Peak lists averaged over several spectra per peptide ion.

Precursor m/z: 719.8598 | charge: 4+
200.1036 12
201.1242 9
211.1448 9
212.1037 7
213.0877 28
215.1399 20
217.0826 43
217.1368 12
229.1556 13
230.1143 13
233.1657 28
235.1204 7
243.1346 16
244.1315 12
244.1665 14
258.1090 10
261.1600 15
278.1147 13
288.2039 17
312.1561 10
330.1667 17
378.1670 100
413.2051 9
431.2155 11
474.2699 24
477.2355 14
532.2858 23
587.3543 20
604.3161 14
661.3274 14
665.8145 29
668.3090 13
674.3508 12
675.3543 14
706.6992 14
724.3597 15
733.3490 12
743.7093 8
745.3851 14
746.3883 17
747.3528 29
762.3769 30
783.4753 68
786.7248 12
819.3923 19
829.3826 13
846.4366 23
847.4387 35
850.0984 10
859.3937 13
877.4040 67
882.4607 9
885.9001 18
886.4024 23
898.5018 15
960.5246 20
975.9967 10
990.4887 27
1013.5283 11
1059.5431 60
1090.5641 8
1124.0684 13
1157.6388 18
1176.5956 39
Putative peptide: TDLTAQEPAWQTRDHLDDPVIGELR [0.99]
Mods: none
Elemental formula: C124H194N36O43
Explained intensity: 27%
Bond coverage: 13 of 24
Source protein: NADH-quinone oxidoreductase subunit C/D (nuoC, P33599)
Species: Escherichia coli
Residues whose order the peaks leave open: T1-D2, A5-Q6, A9-W10, Q11-L16, P19-V20, G22-E23, L24-R25
Peak annotations:
- 288.2039: y2 +LR
- 474.2699: y4 +GE
- 587.3543: y5 +I
- 783.4753: y7 +PV
- 898.5018: y8 +D
- 1013.5283: y9 +D
- 882.4607: y15++
- 674.3508: y17+++ +AW
- 1059.5431: y18++ +P
- 706.6992: y18+++
- 1124.0684: y19++ +E
- 217.0826: b2 +TD
- 330.1667: b3 +L
- 431.2155: b4 +T
- 312.1561: b3-H2O
- 413.2051: b4-H2O

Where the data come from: The sample was taken from Escherichia coli. Fragmentation by HCD.